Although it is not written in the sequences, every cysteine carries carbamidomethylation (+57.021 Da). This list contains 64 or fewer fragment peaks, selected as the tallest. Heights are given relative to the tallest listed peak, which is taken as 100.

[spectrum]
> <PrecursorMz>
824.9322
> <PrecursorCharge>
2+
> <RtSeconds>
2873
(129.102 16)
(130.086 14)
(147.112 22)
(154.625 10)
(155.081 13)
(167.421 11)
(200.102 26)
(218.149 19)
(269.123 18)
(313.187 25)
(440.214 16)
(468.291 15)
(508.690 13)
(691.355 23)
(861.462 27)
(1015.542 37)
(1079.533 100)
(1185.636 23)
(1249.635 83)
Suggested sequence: QASIGIAM(ox)GISGTEVAK 90%
Calculated mass: 1647.8502 Da
Error: -0.2 ppm
Explained intensity: 83%
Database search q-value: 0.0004
Observed mass: 1647.850 Da
Stretches of unproven order: Q1-A2, S3-I4, G5-I6, A7-M8, G9-I10, S11-V15
What each peak is: y1 147.112, y2 218.149, y7 691.355, y9 861.462, y11 1079.533, y13 1249.635, b2 200.102, y1-H2O 129.102, y1-NH3 130.086, y11-CH4SO 1015.542, y13-CH4SO 1185.636, b3-H2O 269.123, b5-NH3 440.214

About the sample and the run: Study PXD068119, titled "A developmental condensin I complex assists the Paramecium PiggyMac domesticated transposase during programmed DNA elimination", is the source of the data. Sampled organism(s): Paramecium tetraurelia. Peptides were produced with trypsin as the protease. Spectra were acquired on timsTOF Pro 2.